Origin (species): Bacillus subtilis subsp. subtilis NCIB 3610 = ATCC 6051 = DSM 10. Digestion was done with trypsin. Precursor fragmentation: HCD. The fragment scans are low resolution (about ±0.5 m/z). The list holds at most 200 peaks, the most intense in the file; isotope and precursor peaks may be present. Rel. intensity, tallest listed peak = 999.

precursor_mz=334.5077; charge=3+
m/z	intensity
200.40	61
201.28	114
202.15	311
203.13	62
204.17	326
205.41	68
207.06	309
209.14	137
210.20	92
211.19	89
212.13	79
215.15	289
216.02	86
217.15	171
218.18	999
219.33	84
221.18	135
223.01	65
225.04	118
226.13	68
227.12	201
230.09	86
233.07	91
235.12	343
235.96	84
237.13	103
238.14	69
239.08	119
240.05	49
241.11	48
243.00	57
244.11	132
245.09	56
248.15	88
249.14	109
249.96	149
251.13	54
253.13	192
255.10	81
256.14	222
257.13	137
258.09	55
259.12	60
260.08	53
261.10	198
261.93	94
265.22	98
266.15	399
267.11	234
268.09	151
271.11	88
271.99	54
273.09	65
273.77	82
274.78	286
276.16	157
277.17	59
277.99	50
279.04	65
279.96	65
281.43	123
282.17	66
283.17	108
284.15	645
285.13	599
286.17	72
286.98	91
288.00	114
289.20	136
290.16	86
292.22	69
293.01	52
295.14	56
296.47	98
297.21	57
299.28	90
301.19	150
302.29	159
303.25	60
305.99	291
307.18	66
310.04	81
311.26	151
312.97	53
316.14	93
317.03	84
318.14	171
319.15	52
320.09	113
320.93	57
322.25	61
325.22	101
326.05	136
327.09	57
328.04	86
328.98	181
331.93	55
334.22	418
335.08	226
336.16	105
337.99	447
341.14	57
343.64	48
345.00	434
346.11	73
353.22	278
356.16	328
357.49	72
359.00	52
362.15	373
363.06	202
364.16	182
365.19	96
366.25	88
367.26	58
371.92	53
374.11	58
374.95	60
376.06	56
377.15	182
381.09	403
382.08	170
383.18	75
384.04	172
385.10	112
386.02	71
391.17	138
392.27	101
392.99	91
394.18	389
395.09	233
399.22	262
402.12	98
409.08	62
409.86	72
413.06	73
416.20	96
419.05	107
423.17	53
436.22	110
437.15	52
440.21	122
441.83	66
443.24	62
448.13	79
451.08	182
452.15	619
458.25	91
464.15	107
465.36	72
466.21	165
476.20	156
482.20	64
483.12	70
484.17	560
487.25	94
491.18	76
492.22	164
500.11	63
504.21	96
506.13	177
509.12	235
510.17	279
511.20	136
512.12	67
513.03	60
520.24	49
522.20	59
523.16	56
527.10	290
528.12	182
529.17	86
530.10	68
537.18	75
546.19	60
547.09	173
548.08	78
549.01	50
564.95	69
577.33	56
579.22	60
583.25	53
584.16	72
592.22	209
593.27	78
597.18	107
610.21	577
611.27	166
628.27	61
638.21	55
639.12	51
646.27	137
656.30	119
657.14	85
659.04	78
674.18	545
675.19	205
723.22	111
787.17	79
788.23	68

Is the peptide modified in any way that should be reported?
Yes. Present: oxidation on M4.

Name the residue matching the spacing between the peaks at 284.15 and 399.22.
The step is 115.07; aspartate (D) has residue mass 115.03 and matches it.

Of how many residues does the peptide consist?
8 residues long.

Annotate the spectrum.
  284.15 y2
  399.22 y3
  674.18 y5
  337.99 y5 2+
  394.18 y6 2+
  215.15 b2
  302.29 b5 2+
  266.15 y2-H2O
  675.19 y5 13C

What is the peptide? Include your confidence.
TLLM(ox)QDHK - 0.99